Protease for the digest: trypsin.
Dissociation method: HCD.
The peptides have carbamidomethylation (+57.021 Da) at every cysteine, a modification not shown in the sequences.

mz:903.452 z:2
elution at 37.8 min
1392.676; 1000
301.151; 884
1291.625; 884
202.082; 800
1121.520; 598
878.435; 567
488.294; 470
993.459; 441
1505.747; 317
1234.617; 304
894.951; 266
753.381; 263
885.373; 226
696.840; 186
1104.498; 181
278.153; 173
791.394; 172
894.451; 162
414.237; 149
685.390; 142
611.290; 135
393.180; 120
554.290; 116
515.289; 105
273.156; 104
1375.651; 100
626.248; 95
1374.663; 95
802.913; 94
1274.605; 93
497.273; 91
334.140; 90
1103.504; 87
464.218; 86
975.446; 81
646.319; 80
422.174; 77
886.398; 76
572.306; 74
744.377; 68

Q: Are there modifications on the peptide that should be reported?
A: No, none to report.

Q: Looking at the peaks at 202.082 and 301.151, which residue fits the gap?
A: The two peaks differ by 99.069; this matches valine (V), residue mass 99.068.

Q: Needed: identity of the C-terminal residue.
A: Lysine (K)

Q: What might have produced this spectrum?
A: SNVLTGLQDSSTDNRAK
Probability: 99%
Not ruled out: none in contention

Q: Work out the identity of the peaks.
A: 202.082: b2; 273.156: a3; 301.151: b3; 414.237: b4; 488.294: y4; 497.273: b5-H2O; 515.289: b5; 554.290: b6-H2O; 572.306: b6; 646.319: y12++; 685.390: b7; 696.840: y13++; 744.377: y14-H2O++; 753.381: y14++; 791.394: y7; 802.913: y15++; 878.435: y8; 894.451: precursor-H2O++; 894.951: precursor-NH3++; 975.446: y9-H2O; 993.459: y9; 1103.504: y10-H2O; 1104.498: y10-NH3; 1121.520: y10; 1234.617: y11; 1274.605: y12-NH3; 1291.625: y12; 1374.663: y13-H2O; 1375.651: y13-NH3; 1392.676: y13; 1505.747: y14

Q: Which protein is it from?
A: E3 SUMO-protein ligase CBX4 (CBX4, O00257), residues 90 to 106.

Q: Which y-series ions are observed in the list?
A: y4, y7, y8, y9, y10, y11, y12, y13, y14 and y15.

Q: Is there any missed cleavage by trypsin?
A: 1 skipped, after R15.